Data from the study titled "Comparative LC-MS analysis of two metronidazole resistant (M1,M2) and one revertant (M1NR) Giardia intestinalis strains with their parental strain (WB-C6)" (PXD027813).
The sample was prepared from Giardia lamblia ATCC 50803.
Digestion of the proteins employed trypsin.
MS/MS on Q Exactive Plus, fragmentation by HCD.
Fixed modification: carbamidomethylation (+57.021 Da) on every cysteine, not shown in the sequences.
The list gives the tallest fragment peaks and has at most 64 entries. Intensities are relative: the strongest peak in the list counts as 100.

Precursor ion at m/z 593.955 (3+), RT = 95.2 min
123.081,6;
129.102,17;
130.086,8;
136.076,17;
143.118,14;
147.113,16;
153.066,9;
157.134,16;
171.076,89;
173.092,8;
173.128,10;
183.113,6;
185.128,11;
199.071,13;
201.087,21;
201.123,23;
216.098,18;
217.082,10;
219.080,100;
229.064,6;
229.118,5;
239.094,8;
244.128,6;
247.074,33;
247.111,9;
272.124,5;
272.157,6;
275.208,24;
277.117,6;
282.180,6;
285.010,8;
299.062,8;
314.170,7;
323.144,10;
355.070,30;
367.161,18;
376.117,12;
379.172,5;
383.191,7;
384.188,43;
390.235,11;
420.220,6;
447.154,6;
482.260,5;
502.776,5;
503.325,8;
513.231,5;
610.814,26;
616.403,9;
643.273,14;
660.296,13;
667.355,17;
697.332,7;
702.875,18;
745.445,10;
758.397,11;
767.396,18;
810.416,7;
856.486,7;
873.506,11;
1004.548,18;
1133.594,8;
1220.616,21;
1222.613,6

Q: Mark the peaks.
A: 147.113 [y1] | 275.208 [y2] | 390.235 [y3] | 616.403 [y5] | 745.445 [y6] | 873.506 [y7] | 1004.548 [y8] | 502.776 [y8++] | 1133.594 [y9] | 1220.616 [y10] | 610.814 [y10++] | 667.355 [y11++] | 702.875 [y12++] | 767.396 [y13++] | 247.074 [b2] | 376.117 [b3] | 447.154 [b4] | 129.102 [y1-H2O] | 130.086 [y1-NH3] | 758.397 [y13-H2O++] | 229.064 [b2-H2O] | 219.080 [a2] | 157.134 [int(AL-CO)] | 173.092 [int(EA-CO)] | 173.128 [int(LS-CO)] | 183.113 [int(LS-H2O)] | 185.128 [int(AL)] | 199.071 [int(SE-H2O)] | 201.087 [int(EA)] | 201.123 [int(LS)] | 217.082 [int(SE)] | 229.118 [int(LD)] | 244.128 [int(DK)] | 314.170 [int(EAL)]

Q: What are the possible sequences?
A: DMEALSEMQELLDKK, probability 99%

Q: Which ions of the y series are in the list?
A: y1, y2, y3, y5, y6, y7, y8, y9, y10, y11, y12 and y13.